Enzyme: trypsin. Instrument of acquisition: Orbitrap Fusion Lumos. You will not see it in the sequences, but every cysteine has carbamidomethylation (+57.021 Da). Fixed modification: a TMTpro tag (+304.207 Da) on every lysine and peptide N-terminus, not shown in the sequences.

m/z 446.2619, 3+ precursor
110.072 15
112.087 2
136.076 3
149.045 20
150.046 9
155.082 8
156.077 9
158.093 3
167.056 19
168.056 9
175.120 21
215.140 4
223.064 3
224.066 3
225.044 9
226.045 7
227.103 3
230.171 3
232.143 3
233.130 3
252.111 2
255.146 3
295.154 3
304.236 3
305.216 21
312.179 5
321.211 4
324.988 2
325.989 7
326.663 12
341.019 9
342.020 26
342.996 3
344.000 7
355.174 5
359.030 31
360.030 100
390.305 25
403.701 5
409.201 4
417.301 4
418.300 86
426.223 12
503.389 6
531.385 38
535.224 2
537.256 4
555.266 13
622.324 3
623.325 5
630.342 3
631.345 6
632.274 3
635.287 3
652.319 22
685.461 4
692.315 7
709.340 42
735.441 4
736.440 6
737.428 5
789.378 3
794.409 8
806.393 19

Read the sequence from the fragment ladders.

The precursor sits at m/z 446.2619 with charge 3+, so the neutral mass is 1335.764 Da.

y series read C-terminus first; origin at water plus a proton (19.018):
y1 175.120: +156.102 = R
y2 312.179: +137.059 = H
y3 426.223: +114.044 = N
y4 555.266: +129.043 = E
y5 652.319: +97.053 = P
y6 709.340: +57.021 = G
y7 806.393: +97.053 = P
Last y ion to whole peptide (MH+): 530.38 = a mass that would fit L/I + L/I, after taking off the terminal +304.21

b ladder, read from the N-terminal end, beginning with a proton (1.007):
b1 418.300: +417.293 = L/I with the terminal +304.21
b2 531.385: +113.085 = L/I
b4 685.461: +154.076 = a gap, perhaps G + P

For the matched peptide, LLPGPENHR, the calculated mass is 1335.758 Da. The masses do not tell L from I, so that choice is not read from the ladders.

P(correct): 99%
Peak assignments: 110.07: H immonium, 112.09: R-NH3 immonium, 155.08: int(PG), 158.09: y1-NH3, 175.12: y1, 227.10: int(PE), 252.11: int(NH), 295.15: y2-NH3, 305.22: cleaved tag, 312.18: y2, 326.66: y5^2, 355.17: y6^2, 390.31: a1, 403.70: y7^2, 418.30: b1, 426.22: y3, 503.39: a2, 531.39: b2, 537.26: y4-H2O, 555.27: y4, 635.29: y5-NH3, 652.32: y5, 685.46: b4, 692.32: y6-NH3, 709.34: y6, 806.39: y7